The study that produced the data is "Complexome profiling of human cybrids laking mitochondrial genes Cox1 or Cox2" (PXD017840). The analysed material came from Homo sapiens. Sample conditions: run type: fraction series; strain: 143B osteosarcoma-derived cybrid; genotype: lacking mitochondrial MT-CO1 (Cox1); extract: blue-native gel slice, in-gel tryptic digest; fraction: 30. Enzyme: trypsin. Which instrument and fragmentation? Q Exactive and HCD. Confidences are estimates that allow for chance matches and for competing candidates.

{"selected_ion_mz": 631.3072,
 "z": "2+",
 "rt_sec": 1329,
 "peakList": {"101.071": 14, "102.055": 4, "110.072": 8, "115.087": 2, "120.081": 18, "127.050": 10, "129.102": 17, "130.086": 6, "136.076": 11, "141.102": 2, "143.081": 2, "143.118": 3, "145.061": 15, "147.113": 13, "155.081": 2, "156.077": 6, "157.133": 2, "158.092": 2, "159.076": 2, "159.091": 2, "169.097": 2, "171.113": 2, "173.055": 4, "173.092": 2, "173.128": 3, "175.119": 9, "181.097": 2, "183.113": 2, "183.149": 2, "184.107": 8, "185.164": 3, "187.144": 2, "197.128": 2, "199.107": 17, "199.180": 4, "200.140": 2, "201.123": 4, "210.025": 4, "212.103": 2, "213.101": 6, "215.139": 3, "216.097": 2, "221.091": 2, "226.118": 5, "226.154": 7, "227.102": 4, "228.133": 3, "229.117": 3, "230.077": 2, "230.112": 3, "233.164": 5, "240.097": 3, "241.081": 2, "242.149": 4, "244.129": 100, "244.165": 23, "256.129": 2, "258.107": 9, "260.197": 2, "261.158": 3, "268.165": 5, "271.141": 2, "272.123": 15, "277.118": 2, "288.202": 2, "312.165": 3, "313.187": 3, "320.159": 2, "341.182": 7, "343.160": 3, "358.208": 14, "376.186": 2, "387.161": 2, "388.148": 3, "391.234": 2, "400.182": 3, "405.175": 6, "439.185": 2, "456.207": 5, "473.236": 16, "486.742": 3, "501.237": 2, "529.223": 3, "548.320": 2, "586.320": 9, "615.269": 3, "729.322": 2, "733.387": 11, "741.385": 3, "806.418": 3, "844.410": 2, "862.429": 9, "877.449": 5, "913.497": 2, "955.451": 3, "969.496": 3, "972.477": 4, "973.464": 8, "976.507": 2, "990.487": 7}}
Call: [+57.0215]-DVQEFIDNPK
Est. probability: 0.70
Not ruled out: D[+57.0215]VQEFIDNPK, 0.20
These differ only in where the modification sits.
Protein match: Mitochondrial chaperone BCS1 (BCS1L, Q9Y276)
Marked peaks (top candidate):
244.129  a2
244.165  y2
120.081  immonium F
129.102  y1-H2O
473.236  y4
145.061  a1
272.123  b2
358.208  y3
101.071  immonium Q
147.113  y1
733.387  y6
862.429  y7
586.320  y5
258.107  QE internal
973.464  y8-NH3
184.107  NP-CO internal
990.487  y8
226.154  y2-H2O
341.182  y3-NH3
130.086  y1-NH3
405.175  QEF internal
456.207  y4-NH3
233.164  FI-CO internal
201.123  ID-CO internal
102.055  immonium E
173.055  b1
972.477  y8-H2O
229.117  ID internal
230.112  QE-CO internal
228.133  VQ internal
343.160  IDN internal
486.742  y8-H2O 2+
240.097  QE-H2O internal
400.182  b3
529.223  b4
261.158  FI internal
376.186  FID internal
844.410  y7-H2O
212.103  NP internal
277.118  EF internal
230.077  DN internal
200.140  VQ-CO internal